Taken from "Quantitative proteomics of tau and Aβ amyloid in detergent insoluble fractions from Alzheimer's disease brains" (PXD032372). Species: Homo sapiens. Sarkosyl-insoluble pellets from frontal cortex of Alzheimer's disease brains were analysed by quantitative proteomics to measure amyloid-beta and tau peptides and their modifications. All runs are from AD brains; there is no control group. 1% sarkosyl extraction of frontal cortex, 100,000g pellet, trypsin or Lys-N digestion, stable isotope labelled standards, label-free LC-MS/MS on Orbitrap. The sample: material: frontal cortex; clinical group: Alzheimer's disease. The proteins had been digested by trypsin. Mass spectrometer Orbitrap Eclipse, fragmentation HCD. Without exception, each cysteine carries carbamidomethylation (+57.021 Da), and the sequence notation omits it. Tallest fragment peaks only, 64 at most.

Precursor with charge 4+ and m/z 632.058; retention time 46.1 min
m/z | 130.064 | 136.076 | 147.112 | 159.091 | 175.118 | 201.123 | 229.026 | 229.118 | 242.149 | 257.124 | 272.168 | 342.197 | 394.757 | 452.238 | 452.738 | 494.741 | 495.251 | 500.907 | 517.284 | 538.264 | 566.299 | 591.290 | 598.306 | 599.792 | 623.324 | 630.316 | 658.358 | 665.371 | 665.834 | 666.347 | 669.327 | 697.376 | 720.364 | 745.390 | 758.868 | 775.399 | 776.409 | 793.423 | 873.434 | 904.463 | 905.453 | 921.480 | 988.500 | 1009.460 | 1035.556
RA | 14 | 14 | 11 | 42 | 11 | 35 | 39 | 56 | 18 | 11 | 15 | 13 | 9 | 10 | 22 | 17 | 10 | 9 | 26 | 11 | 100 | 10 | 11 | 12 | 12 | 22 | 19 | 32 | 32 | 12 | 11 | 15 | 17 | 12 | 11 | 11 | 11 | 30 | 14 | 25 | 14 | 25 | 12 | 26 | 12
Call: LGHVDQSSGGAWAGTLDQSGGGSKPR - 90%
Molecular formula: C105H165N35O38; Intensity explained: 25%; Observed mass: 2524.203 Da; Residues whose order the peaks leave open: L1-A11, G14-L16, G20-K24
Interpreted peaks: {"imm(W)": 159.091, "y1": 175.118, "y2": 272.168, "y10^2": 494.741, "y13^2": 630.316, "y7": 658.358, "y14^2": 665.834, "y8": 745.390, "y15^2": 758.868, "y9": 873.434, "b11": 1009.460}
Apparently also in the isolation window: DLLQQVPNAHK (2+, m/z 631.84): y1 147.112, b2 229.118, b3 342.197, y5 566.299, y6 665.371, y7 793.423, y8 921.480